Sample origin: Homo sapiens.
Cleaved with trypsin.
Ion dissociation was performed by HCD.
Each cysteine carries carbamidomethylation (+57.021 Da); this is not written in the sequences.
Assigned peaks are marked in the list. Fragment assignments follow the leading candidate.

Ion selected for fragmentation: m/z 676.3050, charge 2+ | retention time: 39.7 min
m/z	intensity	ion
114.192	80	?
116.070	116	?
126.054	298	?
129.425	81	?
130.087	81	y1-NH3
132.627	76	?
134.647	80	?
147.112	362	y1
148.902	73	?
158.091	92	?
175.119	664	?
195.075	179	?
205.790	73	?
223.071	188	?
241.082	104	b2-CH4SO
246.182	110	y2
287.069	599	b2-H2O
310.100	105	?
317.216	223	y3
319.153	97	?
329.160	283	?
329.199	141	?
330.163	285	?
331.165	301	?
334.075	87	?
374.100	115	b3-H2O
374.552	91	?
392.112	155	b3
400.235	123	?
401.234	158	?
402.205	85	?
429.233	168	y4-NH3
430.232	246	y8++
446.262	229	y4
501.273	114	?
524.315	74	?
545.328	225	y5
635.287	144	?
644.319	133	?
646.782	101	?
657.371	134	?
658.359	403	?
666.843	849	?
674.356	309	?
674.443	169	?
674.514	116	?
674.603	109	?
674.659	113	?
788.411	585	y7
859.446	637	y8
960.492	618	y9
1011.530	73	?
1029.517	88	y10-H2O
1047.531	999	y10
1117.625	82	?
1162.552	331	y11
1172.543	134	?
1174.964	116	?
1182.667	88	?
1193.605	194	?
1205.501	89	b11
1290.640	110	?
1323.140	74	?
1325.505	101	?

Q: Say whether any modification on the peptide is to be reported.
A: Yes. To report: acetylation on the N-terminus and oxidation on M1.

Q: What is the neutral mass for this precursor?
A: 1350.595 Da, found by subtracting 1.00728 from the m/z and multiplying the difference by 2.

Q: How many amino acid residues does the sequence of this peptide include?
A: Length: 12 residues.

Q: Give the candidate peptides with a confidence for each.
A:
* (ac)-M(ox)DSTANEVEAVK (confidence 0.99)

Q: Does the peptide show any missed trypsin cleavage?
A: Count: 0.